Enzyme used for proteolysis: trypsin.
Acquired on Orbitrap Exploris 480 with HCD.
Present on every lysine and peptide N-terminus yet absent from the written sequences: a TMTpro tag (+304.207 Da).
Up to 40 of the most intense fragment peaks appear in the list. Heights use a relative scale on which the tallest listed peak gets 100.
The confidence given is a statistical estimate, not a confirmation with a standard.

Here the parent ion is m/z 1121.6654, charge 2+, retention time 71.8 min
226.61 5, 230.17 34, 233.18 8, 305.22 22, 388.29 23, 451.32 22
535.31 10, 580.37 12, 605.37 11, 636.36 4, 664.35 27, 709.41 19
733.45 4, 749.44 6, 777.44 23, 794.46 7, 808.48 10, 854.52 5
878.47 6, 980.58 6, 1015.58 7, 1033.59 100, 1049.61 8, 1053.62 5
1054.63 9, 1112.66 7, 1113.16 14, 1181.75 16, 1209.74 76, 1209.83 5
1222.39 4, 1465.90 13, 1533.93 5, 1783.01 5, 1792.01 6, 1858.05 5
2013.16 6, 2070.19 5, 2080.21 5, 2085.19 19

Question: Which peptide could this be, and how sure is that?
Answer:
- TEELKPQVEEK, probability 0.99

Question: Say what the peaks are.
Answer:
* 305.22 = tag ion
* 451.32 = y1
* 535.31 = b2
* 580.37 = y2
* 605.37 = b5^2
* 636.36 = a3
* 664.35 = b3
* 709.41 = y3
* 733.45 = y7^2
* 749.44 = a4
* 777.44 = b4
* 808.48 = y4
* 854.52 = y9^2
* 1015.58 = y6-H2O
* 1033.59 = y6
* 1112.66 = prec-H2O^2
* 1113.16 = prec-H2O^2 iso1
* 1181.75 = a5
* 1209.74 = b5
* 1465.90 = y7
* 1533.93 = b8
* 1792.01 = b10

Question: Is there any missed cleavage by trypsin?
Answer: No missed sites.

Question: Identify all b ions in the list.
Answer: b2, b3, b4, b5, b8 and b10.